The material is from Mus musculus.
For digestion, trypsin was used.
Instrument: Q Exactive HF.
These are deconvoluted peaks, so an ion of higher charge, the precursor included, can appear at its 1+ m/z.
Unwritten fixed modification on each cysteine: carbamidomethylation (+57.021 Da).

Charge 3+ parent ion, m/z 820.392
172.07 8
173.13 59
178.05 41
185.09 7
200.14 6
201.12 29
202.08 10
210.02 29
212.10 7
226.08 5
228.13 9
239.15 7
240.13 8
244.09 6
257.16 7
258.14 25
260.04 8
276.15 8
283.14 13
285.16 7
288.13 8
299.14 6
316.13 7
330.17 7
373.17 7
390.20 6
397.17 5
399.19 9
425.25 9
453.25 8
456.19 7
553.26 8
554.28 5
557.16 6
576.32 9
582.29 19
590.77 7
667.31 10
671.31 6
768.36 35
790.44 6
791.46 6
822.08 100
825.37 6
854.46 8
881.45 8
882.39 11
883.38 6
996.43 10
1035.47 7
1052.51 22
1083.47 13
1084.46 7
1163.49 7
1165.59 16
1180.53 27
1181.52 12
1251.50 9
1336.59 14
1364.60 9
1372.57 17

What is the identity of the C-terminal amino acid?
Residue: lysine (K).

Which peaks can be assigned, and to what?
276.15,y2 +EK
390.20,y3 +N
553.26,y4 +Y
667.31,y5 +N
825.37,y7 +GT
882.39,y8 +G
996.43,y9 +N
1083.47,y10 +S
1180.53,y11 +P
590.77,y11++
283.14,b3 +PGQ
453.25,b5 +GL
582.29,b6 +E
768.36,b7 +W
881.45,b8 +I
1052.51,b10 +GN
1165.59,b11 +I
258.14,y2-H2O
373.17,y3-NH3
1163.49,y11-NH3
1035.47,b10-NH3
425.25,a5
285.16,internal IGN
299.14,internal NPS

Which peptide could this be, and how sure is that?
PGQGLEWIGNINPSNGGTNYNEK [very strong, 99%]